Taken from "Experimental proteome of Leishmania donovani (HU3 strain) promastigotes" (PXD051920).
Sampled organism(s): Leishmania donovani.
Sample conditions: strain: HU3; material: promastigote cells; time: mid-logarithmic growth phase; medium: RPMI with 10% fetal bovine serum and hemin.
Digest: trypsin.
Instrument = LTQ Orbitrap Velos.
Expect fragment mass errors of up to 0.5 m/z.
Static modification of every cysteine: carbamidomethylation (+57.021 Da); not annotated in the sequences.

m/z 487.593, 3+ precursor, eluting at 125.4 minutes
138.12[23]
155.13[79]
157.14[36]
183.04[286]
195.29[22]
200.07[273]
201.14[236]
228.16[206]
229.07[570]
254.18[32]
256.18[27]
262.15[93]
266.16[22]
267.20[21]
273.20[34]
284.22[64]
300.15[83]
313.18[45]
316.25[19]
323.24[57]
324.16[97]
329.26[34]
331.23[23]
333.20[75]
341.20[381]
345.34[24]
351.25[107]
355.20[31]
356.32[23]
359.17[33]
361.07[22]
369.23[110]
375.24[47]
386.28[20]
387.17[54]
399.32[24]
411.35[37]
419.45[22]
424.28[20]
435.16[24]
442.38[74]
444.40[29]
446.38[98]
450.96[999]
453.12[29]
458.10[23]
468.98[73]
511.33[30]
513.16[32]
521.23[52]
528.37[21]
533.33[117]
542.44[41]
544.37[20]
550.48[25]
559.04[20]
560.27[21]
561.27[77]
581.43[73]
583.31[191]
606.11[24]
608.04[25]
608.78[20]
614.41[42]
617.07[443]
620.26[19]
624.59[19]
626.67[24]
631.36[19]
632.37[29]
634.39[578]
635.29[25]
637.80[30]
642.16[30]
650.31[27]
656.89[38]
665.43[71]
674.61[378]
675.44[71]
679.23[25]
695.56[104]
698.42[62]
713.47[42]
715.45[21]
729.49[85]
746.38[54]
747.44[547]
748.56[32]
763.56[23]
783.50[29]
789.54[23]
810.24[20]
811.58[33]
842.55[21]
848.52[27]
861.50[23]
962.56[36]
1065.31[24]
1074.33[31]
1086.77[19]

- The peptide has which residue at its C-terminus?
  Lysine (K)

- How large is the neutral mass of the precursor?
  Computed: 1459.757 Da. Method: (m/z − 1.00728) × 3.

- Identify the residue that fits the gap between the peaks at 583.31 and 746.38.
  For a gap of 163.07, the match is tyrosine (Y), with residue mass 163.06.

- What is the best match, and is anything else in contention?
  IDASLNTYIWHK
ID confidence: firm

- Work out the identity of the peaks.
  284.22 (y2) | 583.31 (y4) | 746.38 (y5) | 617.07 (y10²⁺) | 674.61 (y11²⁺) | 229.07 (b2) | 300.15 (b3) | 387.17 (b4) | 614.41 (b6) | 715.45 (b7) | 729.49 (y5-NH3) | 369.23 (b4-H2O)

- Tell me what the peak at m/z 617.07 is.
  The signal at m/z 617.07 is annotated y10²⁺: the last 10 residues (ASLNTYIWHK), charge 2+.

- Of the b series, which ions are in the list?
  b2, b3, b4, b6 and b7.

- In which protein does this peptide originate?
  60S ribosomal subunit protein L31, putative (CGC20_15065, A0A3Q8IJL7), residues 127 to 138 (not unique: other genes encoding it, 1).